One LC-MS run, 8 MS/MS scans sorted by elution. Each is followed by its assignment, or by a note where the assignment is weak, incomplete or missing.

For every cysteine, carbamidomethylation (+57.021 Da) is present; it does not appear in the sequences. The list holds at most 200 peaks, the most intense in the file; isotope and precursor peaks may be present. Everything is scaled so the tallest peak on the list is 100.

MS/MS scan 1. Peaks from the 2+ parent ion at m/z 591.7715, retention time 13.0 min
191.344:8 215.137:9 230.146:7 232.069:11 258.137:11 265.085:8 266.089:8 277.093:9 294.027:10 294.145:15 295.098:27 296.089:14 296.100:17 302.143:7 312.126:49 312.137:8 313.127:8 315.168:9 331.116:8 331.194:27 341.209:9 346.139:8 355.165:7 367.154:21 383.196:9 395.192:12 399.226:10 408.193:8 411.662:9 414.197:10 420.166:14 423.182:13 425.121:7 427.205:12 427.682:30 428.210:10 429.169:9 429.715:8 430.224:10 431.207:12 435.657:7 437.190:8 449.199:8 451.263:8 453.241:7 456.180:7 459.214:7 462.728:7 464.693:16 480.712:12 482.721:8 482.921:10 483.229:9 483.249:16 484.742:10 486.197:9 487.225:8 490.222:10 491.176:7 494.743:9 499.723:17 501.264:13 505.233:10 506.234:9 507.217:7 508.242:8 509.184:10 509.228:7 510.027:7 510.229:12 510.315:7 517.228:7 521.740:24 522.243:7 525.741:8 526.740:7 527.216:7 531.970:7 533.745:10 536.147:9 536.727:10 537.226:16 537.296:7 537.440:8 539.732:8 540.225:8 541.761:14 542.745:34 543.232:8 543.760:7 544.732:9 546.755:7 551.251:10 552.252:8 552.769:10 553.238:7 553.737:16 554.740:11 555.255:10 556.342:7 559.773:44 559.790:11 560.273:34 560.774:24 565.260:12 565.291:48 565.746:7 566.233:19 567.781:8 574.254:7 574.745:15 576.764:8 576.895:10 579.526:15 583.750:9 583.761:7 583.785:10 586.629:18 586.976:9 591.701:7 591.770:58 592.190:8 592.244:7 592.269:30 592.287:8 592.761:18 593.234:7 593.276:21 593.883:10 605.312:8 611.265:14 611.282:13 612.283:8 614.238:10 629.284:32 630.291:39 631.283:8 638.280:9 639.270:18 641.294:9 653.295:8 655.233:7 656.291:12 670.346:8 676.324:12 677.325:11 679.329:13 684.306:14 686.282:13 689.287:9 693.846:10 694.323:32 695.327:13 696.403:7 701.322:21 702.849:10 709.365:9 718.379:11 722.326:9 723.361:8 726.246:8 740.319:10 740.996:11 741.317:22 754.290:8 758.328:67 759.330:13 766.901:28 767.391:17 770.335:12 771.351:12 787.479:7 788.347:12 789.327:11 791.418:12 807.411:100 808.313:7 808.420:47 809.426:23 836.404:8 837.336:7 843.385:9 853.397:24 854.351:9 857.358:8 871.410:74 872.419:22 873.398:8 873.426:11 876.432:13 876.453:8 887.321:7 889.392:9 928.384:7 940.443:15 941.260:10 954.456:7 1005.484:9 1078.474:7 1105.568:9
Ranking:
1. NQS[Dehydrated]LEFSTM[Oxidation]K [probable, 90%]
Calculated mass: 1181.5387 Da; Mass error: -8.6 ppm; Bonds covered: 7 of 9; Measured neutral mass: 1181.528 Da
Peak assignments:
294.15  y2
395.19  y3
629.28  y5
758.33  y6
871.41  y7
940.44  y8
312.13  b3
701.32  b6
788.35  b7
889.39  b8
230.15  y2-CH4SO
331.19  y3-CH4SO
565.29  y5-CH4SO
611.28  y5-H2O
740.32  y6-H2O
807.41  y7-CH4SO
853.40  y7-H2O
427.21  y7-H2O++
876.43  y8-CH4SO
525.74  y9-H2O++
295.10  b3-NH3
537.23  b5-NH3
770.34  b7-H2O
559.77  prec-CH4SO++
591.77  prec++
313.13  b3 iso1
560.27  prec-CH4SO++ iso1
560.77  prec-CH4SO++ iso2
592.27  prec++ iso1
612.28  y5-H2O iso1
759.33  y6 iso1
808.42  y7-CH4SO iso1
809.43  y7-CH4SO iso2
872.42  y7 iso1
873.43  y7 iso2

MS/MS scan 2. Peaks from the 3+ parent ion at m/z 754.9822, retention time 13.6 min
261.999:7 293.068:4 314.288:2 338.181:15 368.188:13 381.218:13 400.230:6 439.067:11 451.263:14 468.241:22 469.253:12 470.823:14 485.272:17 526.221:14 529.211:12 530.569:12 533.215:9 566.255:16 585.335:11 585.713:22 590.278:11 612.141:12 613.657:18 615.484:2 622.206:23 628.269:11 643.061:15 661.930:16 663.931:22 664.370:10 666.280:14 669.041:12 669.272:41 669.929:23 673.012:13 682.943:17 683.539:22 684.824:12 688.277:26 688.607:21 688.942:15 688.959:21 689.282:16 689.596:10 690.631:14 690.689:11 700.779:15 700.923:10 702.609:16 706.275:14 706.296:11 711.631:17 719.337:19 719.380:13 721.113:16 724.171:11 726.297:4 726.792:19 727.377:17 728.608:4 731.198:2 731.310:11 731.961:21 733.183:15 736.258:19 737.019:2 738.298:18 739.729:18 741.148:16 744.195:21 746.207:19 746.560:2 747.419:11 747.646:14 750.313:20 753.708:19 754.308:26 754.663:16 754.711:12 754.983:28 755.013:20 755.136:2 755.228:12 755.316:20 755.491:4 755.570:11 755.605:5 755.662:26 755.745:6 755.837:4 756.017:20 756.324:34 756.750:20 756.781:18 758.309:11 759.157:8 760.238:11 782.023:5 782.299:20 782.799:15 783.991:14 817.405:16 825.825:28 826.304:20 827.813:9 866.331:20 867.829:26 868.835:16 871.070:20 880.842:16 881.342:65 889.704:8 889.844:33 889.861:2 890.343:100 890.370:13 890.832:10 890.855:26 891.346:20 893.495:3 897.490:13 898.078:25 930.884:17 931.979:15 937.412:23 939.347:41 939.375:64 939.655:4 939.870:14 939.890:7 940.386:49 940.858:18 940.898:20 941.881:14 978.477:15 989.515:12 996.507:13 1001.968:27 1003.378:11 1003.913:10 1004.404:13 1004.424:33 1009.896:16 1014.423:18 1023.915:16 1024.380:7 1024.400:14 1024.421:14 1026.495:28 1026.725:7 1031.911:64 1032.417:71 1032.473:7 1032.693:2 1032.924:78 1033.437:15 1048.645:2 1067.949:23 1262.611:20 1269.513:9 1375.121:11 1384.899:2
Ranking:
1. SIGQVQSYMEHHCNNSTDR [probable, 90%]
Calculated mass: 2261.9542 Da; Mass error: -13.0 ppm; Bonds covered: 11 of 18; Measured neutral mass: 2261.925 Da
Peak assignments:
706.30  y6
866.33  y7
1003.38  y8
1269.51  y10
700.78  y11++
782.30  y12++
825.83  y13++
889.84  y14++
939.38  y15++
669.27  y16+++
1031.91  y17++
688.28  y17+++
485.27  b5
880.84  y14-H2O++
881.34  y14-NH3++
930.88  y15-NH3++
368.19  b4-H2O
468.24  b5-NH3
754.98  prec+++
688.61  y17+++ iso1
688.94  y17+++ iso2
689.28  y17+++ iso3
782.80  y12++ iso1
939.87  y15++ iso1
1032.42  y17++ iso1
1032.92  y17++ iso2

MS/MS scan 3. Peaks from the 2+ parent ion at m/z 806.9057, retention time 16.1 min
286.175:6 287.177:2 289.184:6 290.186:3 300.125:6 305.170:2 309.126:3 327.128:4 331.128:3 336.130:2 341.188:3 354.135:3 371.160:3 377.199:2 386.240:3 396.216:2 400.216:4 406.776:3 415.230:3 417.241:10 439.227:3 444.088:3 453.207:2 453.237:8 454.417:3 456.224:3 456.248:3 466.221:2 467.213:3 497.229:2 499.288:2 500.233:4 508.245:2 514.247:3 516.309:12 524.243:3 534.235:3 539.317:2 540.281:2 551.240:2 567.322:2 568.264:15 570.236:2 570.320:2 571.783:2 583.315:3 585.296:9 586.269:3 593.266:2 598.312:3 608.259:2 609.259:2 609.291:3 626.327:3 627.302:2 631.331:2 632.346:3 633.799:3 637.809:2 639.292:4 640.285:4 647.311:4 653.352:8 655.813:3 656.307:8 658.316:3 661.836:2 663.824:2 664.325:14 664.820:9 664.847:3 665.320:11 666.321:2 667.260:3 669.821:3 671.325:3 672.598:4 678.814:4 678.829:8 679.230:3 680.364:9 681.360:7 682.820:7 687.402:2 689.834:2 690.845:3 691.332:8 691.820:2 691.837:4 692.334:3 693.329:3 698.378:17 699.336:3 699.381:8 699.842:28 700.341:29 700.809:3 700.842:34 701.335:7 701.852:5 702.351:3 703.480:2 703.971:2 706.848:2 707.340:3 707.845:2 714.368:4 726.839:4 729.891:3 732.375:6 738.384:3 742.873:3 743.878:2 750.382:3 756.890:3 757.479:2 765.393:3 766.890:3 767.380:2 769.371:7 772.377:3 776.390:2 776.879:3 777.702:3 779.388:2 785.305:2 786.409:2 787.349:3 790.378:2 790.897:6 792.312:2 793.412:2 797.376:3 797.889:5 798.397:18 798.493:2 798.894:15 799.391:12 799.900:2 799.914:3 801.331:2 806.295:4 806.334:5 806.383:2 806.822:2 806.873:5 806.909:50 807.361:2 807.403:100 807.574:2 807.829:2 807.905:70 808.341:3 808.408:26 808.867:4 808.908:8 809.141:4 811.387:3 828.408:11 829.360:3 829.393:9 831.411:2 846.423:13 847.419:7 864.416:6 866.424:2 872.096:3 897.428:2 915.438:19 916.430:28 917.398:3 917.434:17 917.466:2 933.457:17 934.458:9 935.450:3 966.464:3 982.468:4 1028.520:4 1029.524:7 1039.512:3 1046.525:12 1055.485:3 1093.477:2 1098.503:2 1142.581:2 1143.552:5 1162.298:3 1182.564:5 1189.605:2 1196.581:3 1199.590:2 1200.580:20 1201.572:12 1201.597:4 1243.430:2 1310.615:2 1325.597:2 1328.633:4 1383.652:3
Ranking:
1. TIAQGNLS[Dehydrated]NTDVQAAK [probable, 85%]
Calculated mass: 1611.8216 Da; Mass error: -15.4 ppm; Bonds covered: 12 of 15; Measured neutral mass: 1611.797 Da
Peak assignments:
289.18  y3
417.24  y4
516.31  y5
631.33  y6
732.38  y7
846.42  y8
915.44  y9
1028.52  y10
1142.58  y11
571.78  y11++
1199.59  y12
664.33  y13++
699.84  y14++
286.18  b3
585.30  b6
698.38  b7
982.47  b10
1196.58  b12
400.22  y4-NH3
499.29  y5-NH3
714.37  y7-H2O
828.41  y8-H2O
829.39  y8-NH3
897.43  y9-H2O
1182.56  y12-NH3
1310.62  y13-NH3
655.81  y13-NH3++
690.85  y14-H2O++
691.33  y14-NH3++
396.22  b4-H2O
453.24  b5-H2O
568.26  b6-NH3
680.36  b7-H2O
750.38  b8-NH3
864.42  b9-NH3
797.89  prec-H2O++
798.40  prec-NH3++
806.91  prec++
300.13  internal-QGN
371.16  internal-AQGN
287.18  b3 iso1
691.84  y14-NH3++ iso1
692.33  y14-NH3++ iso2
699.38  b7 iso1
700.34  y14++ iso1
700.84  y14++ iso2
798.89  prec-NH3++ iso1
799.39  prec-NH3++ iso2
799.90  prec-NH3++ iso3
847.42  y8 iso1

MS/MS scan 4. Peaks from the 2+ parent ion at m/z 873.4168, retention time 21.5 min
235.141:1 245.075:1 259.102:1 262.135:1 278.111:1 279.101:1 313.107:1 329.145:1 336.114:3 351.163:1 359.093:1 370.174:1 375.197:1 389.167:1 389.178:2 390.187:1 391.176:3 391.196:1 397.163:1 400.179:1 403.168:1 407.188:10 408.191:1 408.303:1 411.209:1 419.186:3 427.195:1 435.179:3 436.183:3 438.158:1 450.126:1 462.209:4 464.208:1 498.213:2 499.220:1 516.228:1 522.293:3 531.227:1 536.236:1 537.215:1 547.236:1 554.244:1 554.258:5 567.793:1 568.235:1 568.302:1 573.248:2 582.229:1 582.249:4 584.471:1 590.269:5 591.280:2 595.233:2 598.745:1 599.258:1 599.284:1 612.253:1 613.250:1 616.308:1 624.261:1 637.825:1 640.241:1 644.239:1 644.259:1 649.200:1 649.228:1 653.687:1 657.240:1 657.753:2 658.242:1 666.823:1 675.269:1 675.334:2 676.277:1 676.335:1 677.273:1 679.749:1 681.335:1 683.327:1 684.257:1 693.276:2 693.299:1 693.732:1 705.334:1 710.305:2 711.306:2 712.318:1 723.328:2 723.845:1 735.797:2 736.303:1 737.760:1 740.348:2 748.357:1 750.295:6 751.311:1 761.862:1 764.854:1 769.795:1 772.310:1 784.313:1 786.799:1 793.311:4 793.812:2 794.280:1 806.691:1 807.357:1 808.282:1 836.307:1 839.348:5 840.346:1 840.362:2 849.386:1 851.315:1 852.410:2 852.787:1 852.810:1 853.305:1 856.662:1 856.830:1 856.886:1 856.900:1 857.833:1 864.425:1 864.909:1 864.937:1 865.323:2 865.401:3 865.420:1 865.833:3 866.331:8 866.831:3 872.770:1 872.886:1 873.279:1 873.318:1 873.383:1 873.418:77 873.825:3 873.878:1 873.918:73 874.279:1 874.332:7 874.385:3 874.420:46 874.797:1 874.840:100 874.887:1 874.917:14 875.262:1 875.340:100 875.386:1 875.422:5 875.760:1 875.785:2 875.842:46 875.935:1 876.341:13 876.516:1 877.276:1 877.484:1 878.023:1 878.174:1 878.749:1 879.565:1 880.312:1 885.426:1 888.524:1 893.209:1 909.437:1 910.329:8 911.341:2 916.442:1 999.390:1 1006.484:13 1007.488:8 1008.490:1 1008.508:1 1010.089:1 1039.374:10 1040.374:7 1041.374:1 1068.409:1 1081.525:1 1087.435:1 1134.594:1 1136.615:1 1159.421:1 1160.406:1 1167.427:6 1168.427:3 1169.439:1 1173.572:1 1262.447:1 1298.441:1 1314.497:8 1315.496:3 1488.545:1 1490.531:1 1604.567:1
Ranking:
1. [Glu->pyro-Glu]-EIGDTNKPGNTDFSIR [unlikely, 25%]
Measured neutral mass: 1744.819 Da
Peak assignments:
522.29  y4
852.41  y7
909.44  y8
1006.48  y9
567.79  y10++
675.33  y12++
397.16  b4
498.21  b5
612.25  b6
740.35  b7
616.31  y11-NH3++
666.82  y12-NH3++
723.85  y13-H2O++
595.23  b6-NH3
723.33  b7-NH3
864.91  prec-NH3++
873.42  prec++
873.92  prec++ iso1
1007.49  y9 iso1
1008.49  y9 iso2

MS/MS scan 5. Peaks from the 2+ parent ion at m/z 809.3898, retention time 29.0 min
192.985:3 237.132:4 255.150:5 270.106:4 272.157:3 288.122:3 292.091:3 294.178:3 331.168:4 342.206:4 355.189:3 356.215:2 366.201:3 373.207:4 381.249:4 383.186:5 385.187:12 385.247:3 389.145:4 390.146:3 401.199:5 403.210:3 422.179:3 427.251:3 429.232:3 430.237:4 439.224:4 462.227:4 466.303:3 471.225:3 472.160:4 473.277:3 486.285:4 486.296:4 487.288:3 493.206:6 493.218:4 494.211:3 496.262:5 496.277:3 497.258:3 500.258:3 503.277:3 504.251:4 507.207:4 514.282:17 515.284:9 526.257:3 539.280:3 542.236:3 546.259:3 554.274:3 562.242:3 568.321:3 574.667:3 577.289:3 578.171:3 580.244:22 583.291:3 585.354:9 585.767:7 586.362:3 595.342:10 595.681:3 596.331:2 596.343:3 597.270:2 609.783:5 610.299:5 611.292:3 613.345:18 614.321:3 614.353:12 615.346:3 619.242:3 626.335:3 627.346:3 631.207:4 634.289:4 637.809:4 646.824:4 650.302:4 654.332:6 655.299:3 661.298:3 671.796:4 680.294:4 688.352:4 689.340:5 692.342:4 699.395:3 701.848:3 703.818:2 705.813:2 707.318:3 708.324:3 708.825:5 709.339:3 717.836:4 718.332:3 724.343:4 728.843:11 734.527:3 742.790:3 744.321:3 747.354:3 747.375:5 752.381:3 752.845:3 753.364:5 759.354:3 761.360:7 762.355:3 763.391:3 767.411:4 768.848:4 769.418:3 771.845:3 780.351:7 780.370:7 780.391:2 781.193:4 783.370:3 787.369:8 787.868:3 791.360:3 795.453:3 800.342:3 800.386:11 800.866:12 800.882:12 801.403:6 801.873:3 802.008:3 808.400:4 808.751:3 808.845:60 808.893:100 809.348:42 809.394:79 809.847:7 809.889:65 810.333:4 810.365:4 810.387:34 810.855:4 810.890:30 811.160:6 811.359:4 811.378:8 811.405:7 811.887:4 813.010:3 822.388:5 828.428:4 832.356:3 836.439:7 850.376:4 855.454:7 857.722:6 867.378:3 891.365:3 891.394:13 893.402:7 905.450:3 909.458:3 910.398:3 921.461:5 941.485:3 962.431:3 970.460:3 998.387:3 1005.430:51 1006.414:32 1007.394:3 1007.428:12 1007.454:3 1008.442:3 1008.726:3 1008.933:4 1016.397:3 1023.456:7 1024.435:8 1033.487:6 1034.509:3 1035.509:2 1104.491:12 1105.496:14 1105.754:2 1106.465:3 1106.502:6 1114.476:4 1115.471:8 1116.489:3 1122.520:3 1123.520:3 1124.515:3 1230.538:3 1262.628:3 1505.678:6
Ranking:
1. IASELVNE[Dehydrated]TVSACSR [likely, 80%]
2. IASELVNET[Dehydrated]VSACSR [unlikely, 5%]
Localization is not certain.
Measured neutral mass: 1616.765 Da
Peak assignments, taking the likeliest candidate:
422.18  y3
493.22  y4
580.24  y5
780.37  y7
891.39  y8
1005.43  y9
1104.49  y10
752.85  y14++
272.16  b3
401.20  b4
514.28  b5
613.35  b6
562.24  y5-H2O
661.30  y6-H2O
708.32  y13-H2O++
708.83  y13-NH3++
744.32  y14-NH3++
383.19  b4-H2O
496.28  b5-H2O
595.34  b6-H2O
921.46  b9-H2O
373.21  a4
486.29  a5
585.35  a6
800.39  prec-H2O++
800.88  prec-NH3++
809.39  prec++
429.23  internal-SELV
515.28  b5 iso1
586.36  a6 iso1
596.34  b6-H2O iso1
614.35  b6 iso1
809.89  prec++ iso1
810.39  prec++ iso2
810.89  prec++ iso3
1105.50  y10 iso1
1106.50  y10 iso2

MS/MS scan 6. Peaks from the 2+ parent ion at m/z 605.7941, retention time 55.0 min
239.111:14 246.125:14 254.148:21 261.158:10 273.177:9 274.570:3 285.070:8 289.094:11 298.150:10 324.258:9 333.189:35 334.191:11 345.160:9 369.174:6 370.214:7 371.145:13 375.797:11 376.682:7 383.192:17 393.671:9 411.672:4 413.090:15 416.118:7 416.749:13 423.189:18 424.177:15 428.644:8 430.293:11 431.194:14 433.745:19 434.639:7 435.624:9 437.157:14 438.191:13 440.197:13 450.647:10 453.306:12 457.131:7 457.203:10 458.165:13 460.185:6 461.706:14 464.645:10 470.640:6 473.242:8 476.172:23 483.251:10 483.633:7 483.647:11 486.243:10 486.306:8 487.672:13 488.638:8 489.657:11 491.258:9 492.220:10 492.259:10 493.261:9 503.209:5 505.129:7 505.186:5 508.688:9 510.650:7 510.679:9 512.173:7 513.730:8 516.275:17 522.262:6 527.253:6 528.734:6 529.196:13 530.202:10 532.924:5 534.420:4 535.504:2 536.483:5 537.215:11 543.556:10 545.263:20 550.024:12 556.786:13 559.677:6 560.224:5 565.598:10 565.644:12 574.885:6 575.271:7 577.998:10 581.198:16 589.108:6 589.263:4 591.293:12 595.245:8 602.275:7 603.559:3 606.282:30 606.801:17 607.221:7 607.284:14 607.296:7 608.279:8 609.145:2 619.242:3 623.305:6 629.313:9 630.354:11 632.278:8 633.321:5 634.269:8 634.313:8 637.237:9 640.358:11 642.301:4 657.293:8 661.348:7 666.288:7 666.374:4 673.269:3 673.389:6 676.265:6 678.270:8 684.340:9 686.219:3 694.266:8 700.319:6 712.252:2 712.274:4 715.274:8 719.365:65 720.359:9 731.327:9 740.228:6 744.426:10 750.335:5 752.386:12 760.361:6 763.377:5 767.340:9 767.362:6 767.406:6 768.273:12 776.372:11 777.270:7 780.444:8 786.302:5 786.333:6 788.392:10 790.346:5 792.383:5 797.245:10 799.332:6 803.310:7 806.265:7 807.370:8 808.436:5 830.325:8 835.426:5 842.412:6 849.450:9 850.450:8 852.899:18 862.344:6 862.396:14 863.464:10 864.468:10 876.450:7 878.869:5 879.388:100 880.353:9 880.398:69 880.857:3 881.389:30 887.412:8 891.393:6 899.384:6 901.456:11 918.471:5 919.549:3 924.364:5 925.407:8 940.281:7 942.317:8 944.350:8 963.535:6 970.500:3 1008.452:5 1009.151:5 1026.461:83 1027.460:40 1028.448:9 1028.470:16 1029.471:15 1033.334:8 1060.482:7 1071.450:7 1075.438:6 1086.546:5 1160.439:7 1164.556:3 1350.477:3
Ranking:
1. ALFCLDSAWK [confident, 99%]
Calculated mass: 1209.5852 Da; Mass error: -9.6 ppm; Bonds covered: 6 of 9; Measured neutral mass: 1209.574 Da
Peak assignments:
333.19  y2
491.26  y4
719.37  y6
879.39  y7
440.20  y7++
1026.46  y8
513.73  y8++
492.22  b4
807.37  b7
473.24  y4-H2O
589.26  y5-NH3
431.19  y7-H2O++
1008.45  y8-H2O
334.19  y2 iso1
880.40  y7 iso1
1027.46  y8 iso1
1028.47  y8 iso2
1029.47  y8 iso3

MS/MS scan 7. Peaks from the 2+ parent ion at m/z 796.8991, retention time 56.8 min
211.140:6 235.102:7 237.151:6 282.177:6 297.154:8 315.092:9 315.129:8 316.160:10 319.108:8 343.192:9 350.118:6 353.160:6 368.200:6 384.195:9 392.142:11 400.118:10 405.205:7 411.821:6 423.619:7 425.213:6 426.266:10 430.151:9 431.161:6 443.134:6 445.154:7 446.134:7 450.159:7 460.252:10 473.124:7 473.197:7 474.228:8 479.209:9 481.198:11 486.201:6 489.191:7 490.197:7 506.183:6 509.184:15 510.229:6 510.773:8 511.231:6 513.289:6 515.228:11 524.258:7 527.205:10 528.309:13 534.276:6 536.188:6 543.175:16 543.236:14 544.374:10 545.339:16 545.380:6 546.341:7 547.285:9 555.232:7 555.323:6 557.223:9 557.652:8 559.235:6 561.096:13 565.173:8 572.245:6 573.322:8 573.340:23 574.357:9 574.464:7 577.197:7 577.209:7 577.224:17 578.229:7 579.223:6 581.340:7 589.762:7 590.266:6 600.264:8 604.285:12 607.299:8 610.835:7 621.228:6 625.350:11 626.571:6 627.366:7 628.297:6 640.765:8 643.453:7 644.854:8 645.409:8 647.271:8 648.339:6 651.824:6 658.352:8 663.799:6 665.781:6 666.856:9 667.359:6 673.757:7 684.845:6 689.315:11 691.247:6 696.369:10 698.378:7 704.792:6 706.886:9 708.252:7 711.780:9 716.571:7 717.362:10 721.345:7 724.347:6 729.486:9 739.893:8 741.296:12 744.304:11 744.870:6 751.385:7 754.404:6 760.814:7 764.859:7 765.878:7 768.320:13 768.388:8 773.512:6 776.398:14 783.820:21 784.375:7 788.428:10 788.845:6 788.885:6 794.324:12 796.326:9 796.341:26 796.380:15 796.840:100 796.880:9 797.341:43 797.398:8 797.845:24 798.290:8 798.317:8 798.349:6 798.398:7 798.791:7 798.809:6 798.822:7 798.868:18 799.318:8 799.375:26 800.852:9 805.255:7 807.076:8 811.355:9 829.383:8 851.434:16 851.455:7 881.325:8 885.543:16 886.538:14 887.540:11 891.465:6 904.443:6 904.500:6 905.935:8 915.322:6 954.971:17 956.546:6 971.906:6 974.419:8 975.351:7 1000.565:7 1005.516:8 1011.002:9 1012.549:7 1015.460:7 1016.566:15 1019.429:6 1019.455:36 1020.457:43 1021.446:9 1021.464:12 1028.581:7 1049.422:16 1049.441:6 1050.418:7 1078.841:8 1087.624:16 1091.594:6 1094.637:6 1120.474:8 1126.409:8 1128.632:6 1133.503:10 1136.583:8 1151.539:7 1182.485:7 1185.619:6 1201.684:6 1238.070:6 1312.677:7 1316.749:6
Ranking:
1. DFENAMNQVK[Carbamyl]LLK [unlikely, 25%]
2. DFENAMNQVKLLK[Carbamyl] [unlikely, 10%]
Localization is not certain.
Measured neutral mass: 1591.784 Da
Peak assignments, taking the likeliest candidate:
544.37  y4
643.45  y5
885.54  y7
1016.57  y8
1087.62  y9
1201.68  y10
392.14  b3
506.18  b4
577.22  b5
708.25  b6
1049.42  b9
1312.68  y11-H2O
235.10  a2
545.38  y4 iso1
578.23  b5 iso1
1050.42  b9 iso1

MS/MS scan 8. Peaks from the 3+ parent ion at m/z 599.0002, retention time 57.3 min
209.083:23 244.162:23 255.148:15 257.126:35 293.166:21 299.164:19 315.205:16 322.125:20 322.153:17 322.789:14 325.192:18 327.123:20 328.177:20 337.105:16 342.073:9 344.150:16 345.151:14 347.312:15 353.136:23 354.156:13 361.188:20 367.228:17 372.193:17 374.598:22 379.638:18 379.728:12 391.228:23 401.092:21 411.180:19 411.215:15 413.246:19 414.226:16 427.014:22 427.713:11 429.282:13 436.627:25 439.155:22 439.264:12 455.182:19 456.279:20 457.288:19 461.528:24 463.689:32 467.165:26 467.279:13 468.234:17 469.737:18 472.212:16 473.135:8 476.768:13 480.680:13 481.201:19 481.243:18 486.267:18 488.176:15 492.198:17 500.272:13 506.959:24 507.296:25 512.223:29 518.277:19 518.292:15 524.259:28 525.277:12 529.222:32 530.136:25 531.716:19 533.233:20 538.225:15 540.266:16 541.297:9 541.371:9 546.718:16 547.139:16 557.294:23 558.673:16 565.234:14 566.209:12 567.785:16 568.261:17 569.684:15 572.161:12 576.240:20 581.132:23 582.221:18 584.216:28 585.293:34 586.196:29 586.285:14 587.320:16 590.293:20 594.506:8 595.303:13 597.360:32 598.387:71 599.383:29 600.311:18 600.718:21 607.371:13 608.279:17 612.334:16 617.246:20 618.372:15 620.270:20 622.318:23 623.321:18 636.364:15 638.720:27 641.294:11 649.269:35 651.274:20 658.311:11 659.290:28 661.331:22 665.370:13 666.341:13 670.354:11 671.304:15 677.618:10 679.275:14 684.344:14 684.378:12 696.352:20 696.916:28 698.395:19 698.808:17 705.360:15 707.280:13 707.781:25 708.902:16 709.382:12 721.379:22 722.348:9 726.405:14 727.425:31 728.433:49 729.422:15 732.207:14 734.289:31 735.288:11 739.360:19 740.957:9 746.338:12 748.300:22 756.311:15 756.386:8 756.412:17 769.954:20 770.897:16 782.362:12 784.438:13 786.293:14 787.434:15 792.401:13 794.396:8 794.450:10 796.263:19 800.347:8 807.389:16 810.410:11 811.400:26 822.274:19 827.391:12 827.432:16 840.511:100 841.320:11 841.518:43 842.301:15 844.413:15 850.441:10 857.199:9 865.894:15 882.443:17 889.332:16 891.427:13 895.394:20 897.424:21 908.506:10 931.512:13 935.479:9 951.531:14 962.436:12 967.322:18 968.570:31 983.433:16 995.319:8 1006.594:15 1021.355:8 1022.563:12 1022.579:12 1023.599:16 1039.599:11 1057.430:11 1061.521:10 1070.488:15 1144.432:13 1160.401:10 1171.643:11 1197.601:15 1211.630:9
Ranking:
1. TNQQLK[Carbamyl]AQLEGIIAPK [probable, 90%]
Calculated mass: 1793.9999 Da; Mass error: -11.8 ppm; Bonds covered: 11 of 15; Measured neutral mass: 1793.979 Da
Peak assignments:
244.16  y2
315.21  y3
541.37  y5
727.43  y7
840.51  y8
968.57  y9
1039.60  y10
344.15  b3
472.21  b4
585.29  b5
756.41  b6
827.43  b7
414.23  b7++
1197.60  b10
951.53  y9-NH3
1022.58  y10-NH3
327.12  b3-NH3
455.18  b4-NH3
568.26  b5-NH3
739.36  b6-NH3
810.41  b7-NH3
469.74  b8-NH3++
841.52  y8 iso1

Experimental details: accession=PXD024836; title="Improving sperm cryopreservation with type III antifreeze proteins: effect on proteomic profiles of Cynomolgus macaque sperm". The sample: organism: Macaca fascicularis; material: sperm. Digested with trypsin. MS used: timsTOF Pro.